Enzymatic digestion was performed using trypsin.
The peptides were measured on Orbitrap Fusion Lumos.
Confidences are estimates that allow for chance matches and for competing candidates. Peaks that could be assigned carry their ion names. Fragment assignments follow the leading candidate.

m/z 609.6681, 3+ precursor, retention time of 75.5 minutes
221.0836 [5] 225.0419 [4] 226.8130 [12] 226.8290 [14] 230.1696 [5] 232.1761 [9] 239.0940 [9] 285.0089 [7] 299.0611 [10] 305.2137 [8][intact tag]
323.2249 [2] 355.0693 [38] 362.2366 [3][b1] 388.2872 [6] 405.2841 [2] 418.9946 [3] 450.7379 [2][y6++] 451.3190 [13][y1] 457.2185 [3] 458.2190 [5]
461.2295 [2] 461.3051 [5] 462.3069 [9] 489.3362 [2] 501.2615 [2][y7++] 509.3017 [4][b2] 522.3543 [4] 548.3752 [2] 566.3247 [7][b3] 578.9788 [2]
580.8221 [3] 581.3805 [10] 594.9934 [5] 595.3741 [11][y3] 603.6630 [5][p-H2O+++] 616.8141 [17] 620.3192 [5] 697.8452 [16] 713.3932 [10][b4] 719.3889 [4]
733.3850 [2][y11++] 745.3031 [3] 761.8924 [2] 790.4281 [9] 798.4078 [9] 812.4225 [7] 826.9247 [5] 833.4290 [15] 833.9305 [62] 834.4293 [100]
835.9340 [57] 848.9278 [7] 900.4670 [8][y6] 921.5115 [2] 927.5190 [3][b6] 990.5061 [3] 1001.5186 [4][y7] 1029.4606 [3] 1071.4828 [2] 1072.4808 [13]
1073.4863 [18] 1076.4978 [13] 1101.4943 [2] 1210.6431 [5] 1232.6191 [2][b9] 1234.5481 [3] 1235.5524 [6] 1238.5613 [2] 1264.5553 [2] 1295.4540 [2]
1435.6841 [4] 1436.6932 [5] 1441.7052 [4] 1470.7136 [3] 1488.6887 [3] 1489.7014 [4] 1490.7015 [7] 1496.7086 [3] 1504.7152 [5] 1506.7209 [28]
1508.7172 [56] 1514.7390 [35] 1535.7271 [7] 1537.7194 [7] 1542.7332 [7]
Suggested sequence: [TMTpro]-GFGFITPADGSK[TMTpro] and a sodium ion in place of a proton (+21.982 Da), position not fixed by the fragments, 0.40
Observed mass: 1825.982 Da